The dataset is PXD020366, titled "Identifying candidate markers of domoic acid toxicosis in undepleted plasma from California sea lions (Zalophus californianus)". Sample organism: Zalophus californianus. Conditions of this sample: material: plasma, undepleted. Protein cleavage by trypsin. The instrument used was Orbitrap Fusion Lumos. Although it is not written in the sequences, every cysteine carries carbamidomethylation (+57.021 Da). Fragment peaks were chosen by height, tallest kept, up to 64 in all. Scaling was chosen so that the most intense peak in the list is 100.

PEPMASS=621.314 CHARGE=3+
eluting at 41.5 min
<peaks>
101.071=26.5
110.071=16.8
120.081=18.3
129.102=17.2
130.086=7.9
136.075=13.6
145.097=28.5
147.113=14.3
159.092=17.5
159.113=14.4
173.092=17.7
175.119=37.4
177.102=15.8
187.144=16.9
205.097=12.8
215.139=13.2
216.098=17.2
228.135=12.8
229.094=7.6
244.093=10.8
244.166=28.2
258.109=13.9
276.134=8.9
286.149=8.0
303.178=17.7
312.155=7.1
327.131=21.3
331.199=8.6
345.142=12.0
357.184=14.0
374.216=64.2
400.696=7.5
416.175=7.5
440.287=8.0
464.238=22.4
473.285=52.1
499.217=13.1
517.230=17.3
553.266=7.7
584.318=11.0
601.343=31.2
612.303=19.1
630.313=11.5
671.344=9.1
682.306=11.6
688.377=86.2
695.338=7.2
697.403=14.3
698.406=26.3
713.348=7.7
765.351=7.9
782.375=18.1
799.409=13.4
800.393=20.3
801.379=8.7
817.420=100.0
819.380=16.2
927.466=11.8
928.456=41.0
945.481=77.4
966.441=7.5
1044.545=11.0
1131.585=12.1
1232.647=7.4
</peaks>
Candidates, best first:
* TAQDTLTSVQESQVAQR: 0.99
Calculated monoisotopic mass: 1860.9177 Da | Share of listed intensity explained: 72% | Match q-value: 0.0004 | Source protein: Apolipoprotein C-III (APOC3, A0A6J2BYY4) | Species: Zalophus californianus | Measured neutral mass: 1860.920 Da | Order not shown by the fragments: T1-A2, Q3-D4
Marked peaks: y7 817.420, y6 688.377, y8 945.481, y3 374.216, y4 473.285, y8-NH3 928.456, y1 175.119, y5 601.343, a2 145.097, imm Q 101.071, y8-H2O^2 464.238, int. QDT-H2O 327.131, b8-H2O 800.393, b6-H2O 612.303, b2 173.092, y2 303.178, b5 517.230, int. SQ 216.098, int. TL-CO 187.144, y3-NH3 357.184, int. QE 258.109, y7-H2O 799.409, int. TL 215.139, b5-H2O 499.217, int. VQ 228.135, y10 1131.585, int. QDT 345.142, y8-H2O 927.466, b6 630.313, y5-NH3 584.318, y9 1044.545, int. QD 244.093, y6-NH3 671.344, y2-NH3 286.149, b7-H2O 713.348, y7-NH3^2 400.696, b4 416.175